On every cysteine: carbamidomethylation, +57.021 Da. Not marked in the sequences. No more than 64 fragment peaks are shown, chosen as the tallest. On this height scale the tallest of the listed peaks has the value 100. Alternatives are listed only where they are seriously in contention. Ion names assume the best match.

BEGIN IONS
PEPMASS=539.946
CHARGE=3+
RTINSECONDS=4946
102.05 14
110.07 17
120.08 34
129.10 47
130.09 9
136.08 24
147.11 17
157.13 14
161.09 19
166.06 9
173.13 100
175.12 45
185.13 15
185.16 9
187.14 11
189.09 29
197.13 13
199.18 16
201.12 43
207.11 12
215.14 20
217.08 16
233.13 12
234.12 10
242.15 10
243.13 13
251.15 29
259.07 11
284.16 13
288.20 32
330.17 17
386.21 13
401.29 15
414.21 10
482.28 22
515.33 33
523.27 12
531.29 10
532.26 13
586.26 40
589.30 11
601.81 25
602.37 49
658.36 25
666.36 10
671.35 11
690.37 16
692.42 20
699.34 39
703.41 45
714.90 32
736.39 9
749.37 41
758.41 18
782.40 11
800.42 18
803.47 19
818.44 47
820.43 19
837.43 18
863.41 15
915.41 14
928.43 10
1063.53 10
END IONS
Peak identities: imm. H = 110.07, imm. Y = 136.08, y1 = 175.12, b2 = 251.15, y2 = 288.20, a3 = 386.21, y3 = 401.29, b3 = 414.21, y4 = 515.33, b5 = 586.26, y5 = 602.37, a6 = 671.35, b6 = 699.34, y6 = 703.41, y7-H2O = 800.42, y7 = 818.44, b8 = 915.41
Candidates: {"LHYGDLTDTSNLIR": 0.99}
Mods: none | Chemical formula: C70H112N20O24 | Matched intensity: 35% | Bond coverage: 11 of 13 | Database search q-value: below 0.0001 | From protein: GDP-mannose 4,6-dehydratase (gmd, Q7WYQ5) | Organism: Rhizobium johnstonii | Residues the ladder does not order: L1-H2, G4-D5
Likely interfering peptide: SIELLSLNPEHPNR (3+, m/z 540.29): b2 = 201.12, b3 = 330.17, y4 = 523.27, y6 = 749.37, y7 = 863.41, y9 = 1063.53

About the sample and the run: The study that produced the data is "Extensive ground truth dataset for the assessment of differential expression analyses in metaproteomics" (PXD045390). Protease used: trypsin. The spectra come from Orbitrap Exploris 480, and fragmentation was by HCD.